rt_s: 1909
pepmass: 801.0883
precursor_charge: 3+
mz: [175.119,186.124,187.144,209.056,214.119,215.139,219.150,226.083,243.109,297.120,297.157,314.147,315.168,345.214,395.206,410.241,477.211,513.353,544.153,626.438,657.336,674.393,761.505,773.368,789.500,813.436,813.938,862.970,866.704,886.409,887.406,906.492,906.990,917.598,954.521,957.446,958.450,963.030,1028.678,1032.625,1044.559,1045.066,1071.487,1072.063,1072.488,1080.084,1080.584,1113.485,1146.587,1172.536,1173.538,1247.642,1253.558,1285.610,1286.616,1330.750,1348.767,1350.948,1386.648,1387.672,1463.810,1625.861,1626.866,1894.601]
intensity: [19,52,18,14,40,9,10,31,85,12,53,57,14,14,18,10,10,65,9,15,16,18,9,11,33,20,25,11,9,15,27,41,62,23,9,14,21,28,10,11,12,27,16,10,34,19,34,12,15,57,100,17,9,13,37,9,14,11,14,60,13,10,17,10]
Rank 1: NQAYISVYDNTTNKYIPLKR [99%]
Mods: none | Theoretical neutral mass: 2400.2438 Da | Backbone bonds with an ion: 12 of 19 | From protein: YD repeat protein (Fjoh_2667, A5FDH9) | Residues: 527-546 | Species: Flavobacterium johnsoniae | Order not shown by the fragments: N1-Q2, Y8-D9, N10-N13, P17-K19
Peak identities:
* 243.109 = b2
* 513.353 = y4
* 906.990 = y15++ iso1
* 314.147 = b3
* 906.492 = y15++
* 1080.584 = y18++ iso1
* 789.500 = y6
* 226.083 = b2-NH3
* 963.030 = y16++
* 1045.066 = y17++ iso1
* 813.938 = y13++ iso1
* 917.598 = y7
* 813.436 = y13++
* 1080.084 = y18++
* 175.119 = y1
* 674.393 = y11++
* 1626.866 = y13 iso1
* 626.438 = y5
* 1044.559 = y17++
* 297.120 = b3-NH3
* 862.970 = y14++
* 1625.861 = y13
* 477.211 = b4
* 1330.750 = y11-NH3
* 954.521 = y16-NH3++
Probable second peptide in the scan: NVTITNANDYVYGR [z=2] - b2 214.119, b3 315.168, y3 395.206, y5 657.336, y7 886.409, y8 957.446, y9 1071.487, y10 1172.536

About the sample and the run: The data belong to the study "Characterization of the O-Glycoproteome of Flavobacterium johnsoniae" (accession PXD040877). Species: Flavobacterium johnsoniae UW101. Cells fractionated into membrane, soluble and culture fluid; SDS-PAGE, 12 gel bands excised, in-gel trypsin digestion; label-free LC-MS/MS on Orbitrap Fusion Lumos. Proteolysis: trypsin. The spectra were recorded on Orbitrap Fusion Lumos.